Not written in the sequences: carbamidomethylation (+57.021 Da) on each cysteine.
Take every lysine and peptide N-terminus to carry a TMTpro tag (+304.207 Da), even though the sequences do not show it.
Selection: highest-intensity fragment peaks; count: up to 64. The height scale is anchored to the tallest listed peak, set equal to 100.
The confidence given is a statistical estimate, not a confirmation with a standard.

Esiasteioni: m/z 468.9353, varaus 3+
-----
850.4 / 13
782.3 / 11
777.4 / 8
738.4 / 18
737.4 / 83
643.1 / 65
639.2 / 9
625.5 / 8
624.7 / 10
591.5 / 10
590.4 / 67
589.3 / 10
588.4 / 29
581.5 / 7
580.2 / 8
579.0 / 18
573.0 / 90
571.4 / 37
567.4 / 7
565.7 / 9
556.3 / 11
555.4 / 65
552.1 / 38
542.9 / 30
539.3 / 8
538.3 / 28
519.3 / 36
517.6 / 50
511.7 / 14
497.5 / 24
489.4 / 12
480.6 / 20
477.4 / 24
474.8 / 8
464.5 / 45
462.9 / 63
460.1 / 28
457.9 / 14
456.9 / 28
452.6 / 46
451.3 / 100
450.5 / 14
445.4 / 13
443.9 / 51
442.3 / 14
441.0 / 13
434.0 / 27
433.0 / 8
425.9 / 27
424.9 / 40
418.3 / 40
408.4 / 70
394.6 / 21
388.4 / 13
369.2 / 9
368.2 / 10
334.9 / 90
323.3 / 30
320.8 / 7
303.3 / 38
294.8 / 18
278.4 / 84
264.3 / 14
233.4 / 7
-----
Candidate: LHLFASEQR
Conf.: 0.99
Other possibilities: n/a
Formula: C57[13C]7H102N16[15N]2O17; Calculated monoisotopic mass: 1403.7846 Da; Precursor mass error: -0.4 ppm; Bond coverage: 6 of 8; Protein: DnaJ homolog subfamily C member 13 (DNAJC13, O75165); Protein's organism: Homo sapiens; Observed mass: 1403.784 Da; Order not fixed by the main ion series: S6-E7, Q8-R9
Marked peaks:
-----
850.4 / 13 [y7]
782.3 / 11 [none]
777.4 / 8 [none]
738.4 / 18 [y6 isotope]
737.4 / 83 [y6]
643.1 / 65 [none]
639.2 / 9 [none]
625.5 / 8 [none]
624.7 / 10 [none]
591.5 / 10 [y5 isotope]
590.4 / 67 [y5]
589.3 / 10 [none]
588.4 / 29 [none]
581.5 / 7 [none]
580.2 / 8 [none]
579.0 / 18 [none]
573.0 / 90 [none]
571.4 / 37 [none]
567.4 / 7 [none]
565.7 / 9 [none]
556.3 / 11 [b2 isotope]
555.4 / 65 [b2]
552.1 / 38 [b7^2+]
542.9 / 30 [none]
539.3 / 8 [none]
538.3 / 28 [none]
519.3 / 36 [y4]
517.6 / 50 [none]
511.7 / 14 [none]
497.5 / 24 [none]
489.4 / 12 [none]
480.6 / 20 [none]
477.4 / 24 [none]
474.8 / 8 [none]
464.5 / 45 [none]
462.9 / 63 [none]
460.1 / 28 [none]
457.9 / 14 [none]
456.9 / 28 [none]
452.6 / 46 [none]
451.3 / 100 [none]
450.5 / 14 [none]
445.4 / 13 [none]
443.9 / 51 [b5^2+]
442.3 / 14 [none]
441.0 / 13 [none]
434.0 / 27 [none]
433.0 / 8 [none]
425.9 / 27 [none]
424.9 / 40 [none]
418.3 / 40 [b1]
408.4 / 70 [b4^2+]
394.6 / 21 [none]
388.4 / 13 [none]
369.2 / 9 [none]
368.2 / 10 [none]
334.9 / 90 [b3^2+]
323.3 / 30 [none]
320.8 / 7 [none]
303.3 / 38 [y2]
294.8 / 18 [none]
278.4 / 84 [b2^2+]
264.3 / 14 [none]
233.4 / 7 [none]
-----

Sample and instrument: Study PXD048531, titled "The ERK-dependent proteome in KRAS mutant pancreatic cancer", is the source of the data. Sample organism: Homo sapiens. Conditions of this sample: material: cultured cells; health: pancreatic ductal adenocarcinoma (KRAS mutant); extract: total peptides (global proteome); multiplexed conditions: SCH772984 1 uM vs vehicle (DMSO), 1 h and 24 h; fraction: 16. The peptides result from digestion with trypsin. Fragment spectra were generated by CID and measured on Orbitrap Fusion Lumos. The fragment scans are low resolution (about ±0.5 m/z).